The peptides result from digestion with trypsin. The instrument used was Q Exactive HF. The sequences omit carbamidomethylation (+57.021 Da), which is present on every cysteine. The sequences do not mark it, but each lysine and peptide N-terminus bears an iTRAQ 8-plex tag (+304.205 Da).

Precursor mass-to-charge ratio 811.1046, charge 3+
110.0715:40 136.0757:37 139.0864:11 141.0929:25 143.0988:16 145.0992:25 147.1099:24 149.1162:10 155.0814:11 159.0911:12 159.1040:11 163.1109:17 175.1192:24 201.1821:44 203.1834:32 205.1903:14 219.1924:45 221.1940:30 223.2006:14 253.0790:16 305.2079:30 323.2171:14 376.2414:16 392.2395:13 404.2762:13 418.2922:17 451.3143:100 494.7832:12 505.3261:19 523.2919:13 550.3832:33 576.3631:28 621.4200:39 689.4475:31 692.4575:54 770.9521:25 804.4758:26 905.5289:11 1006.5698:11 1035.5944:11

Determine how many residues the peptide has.
It contains 18 residues.

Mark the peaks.
y1 451.3143, y2 550.3832, y3 621.4200, y4 692.4575, y7 1035.5944, b1 392.2395, b2 505.3261, b3 576.3631, b4 689.4475, b5 804.4758, b6 905.5289, b7 1006.5698

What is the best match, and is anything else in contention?
SIAIDTTGSM(ox)VDDIAAVK
Confidence: almost certain